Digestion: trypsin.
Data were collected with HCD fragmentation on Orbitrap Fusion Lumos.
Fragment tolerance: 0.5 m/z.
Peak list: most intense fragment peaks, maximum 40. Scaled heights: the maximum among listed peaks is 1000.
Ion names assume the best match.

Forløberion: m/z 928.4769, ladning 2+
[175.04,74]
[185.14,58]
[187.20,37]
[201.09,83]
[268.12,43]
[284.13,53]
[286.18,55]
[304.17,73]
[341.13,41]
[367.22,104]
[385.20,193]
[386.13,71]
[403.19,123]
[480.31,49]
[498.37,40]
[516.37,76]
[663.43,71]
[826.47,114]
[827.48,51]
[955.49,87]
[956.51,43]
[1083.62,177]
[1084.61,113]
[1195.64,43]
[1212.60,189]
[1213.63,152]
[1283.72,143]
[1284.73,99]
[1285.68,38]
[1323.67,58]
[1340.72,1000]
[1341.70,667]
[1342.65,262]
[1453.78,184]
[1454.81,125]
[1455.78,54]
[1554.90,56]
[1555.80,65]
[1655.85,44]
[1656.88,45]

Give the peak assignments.
y1+ 175.04
b2+ 201.09
b3-H2O+ 284.13
y2-H2O+ 286.18
y2+ 304.17
b4-H2O+ or y3-H2O+ 385.20
y3+ or b4+ 403.19
y5+ 663.43
y6+ 826.47
y6+ M+1 827.48
y7+ 955.49
y7+ M+1 956.51
y8+ 1083.62
y8+ M+1 1084.61
y9-NH3+ 1195.64
y9+ 1212.60
y9+ M+1 1213.63
y10+ 1283.72
y10+ M+1 1284.73
y11+ 1340.72
y11+ M+1 1341.70
y12+ or b13+ 1453.78
y13+ 1554.90
y13+ M+1 1555.80
y14+ 1655.85
y14+ M+1 1656.88

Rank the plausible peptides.
VTTTIGAEQEYFLVER
Confidence: 99%